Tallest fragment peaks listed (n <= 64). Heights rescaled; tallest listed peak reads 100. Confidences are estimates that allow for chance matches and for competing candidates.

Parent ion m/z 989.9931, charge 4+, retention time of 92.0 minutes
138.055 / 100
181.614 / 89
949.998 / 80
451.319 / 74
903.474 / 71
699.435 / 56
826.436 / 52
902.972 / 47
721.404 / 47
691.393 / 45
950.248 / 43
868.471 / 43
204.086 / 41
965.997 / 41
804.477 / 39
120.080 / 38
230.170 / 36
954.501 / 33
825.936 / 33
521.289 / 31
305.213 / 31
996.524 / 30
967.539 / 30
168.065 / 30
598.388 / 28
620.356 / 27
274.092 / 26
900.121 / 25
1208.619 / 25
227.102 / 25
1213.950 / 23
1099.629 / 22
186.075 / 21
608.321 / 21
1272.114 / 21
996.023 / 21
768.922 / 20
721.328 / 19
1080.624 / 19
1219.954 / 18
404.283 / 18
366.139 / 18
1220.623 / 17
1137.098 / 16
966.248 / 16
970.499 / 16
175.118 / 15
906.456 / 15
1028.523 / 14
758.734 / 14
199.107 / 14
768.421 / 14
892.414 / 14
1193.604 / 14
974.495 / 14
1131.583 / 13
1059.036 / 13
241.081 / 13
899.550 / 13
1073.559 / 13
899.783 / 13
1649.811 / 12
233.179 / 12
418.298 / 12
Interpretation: (tmtpro)-TDSLFVLPSRDDAT(ph)PVRDEPM(ox)DAESITFK(tmtpro) [99%]
PTMs: a TMTpro tag on the N-terminus, phosphorylation on T14, oxidation on M21 and a TMTpro tag on K29
Precursor mass error: +0.5 ppm
Intensity explained: 37%
Bonds covered: 13 of 28
Protein match: E3 ubiquitin-protein ligase RBBP6 (RBBP6, Q7Z6E9)
Residues: 971-999
Organism: Homo sapiens
Residues the ladder does not order: T1-D2, P8-D11, A13-D22, A23-E24, S25-I26
Interpreted peaks: 120.080 (imm. F), 305.213 (tag ion), 451.319 (y1), 521.289 (b2), 598.388 (y2), 608.321 (b3), 699.435 (y3), 721.404 (b4), 768.421 (b11 2+), 768.922 (b11 2+ 13C), 825.936 (b12 2+), 826.436 (b12 2+ 13C), 868.471 (b5), 899.550 (y5), 902.972 (b14-H3PO4 2+), 903.474 (b14-H3PO4 2+ 13C), 967.539 (b6), 1080.624 (b7), 1099.629 (y7)

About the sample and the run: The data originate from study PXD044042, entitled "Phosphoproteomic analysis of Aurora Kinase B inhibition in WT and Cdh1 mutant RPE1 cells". Sampled organism(s): Homo sapiens. Recorded for this sample: strain: RPE1; material: cells; tmt mix: wild type and Cdh1 mutant, barasertib and untreated. The enzyme used for digestion was trypsin. MS/MS on Orbitrap Eclipse, fragmentation by HCD.